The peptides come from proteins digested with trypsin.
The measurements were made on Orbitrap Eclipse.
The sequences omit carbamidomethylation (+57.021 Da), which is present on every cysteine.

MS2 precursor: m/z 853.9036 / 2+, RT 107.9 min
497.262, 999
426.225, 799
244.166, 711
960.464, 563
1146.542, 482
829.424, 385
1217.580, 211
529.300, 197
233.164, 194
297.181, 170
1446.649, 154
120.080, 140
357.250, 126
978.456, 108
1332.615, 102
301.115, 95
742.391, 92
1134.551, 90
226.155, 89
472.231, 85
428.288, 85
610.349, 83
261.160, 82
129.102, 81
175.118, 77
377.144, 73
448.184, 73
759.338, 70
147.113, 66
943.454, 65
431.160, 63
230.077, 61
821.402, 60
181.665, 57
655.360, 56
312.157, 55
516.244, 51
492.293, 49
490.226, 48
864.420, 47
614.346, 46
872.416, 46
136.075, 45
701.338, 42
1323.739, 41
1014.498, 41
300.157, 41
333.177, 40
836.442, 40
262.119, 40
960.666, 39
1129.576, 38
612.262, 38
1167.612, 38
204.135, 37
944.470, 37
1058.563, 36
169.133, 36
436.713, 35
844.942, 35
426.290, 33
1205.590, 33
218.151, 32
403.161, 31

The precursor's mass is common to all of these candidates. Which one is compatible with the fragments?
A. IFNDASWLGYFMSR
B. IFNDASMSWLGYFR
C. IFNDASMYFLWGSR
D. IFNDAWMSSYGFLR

The answer is IFNDAWMSSYGFLR, option D.

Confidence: 0.99
Assigned peaks: 120.08 imm F, 136.08 imm Y, 175.12 y_1, 233.16 a_2, 261.16 b_2, 301.12 internal NDA, 377.14 internal FND, 448.18 internal FNDA, 490.23 b_4, 492.29 y_4, 655.36 y_5, 742.39 y_6, 829.42 y_7, 960.46 y_8, 1146.54 y_9, 1217.58 y_10, 1332.62 y_11, 1446.65 y_12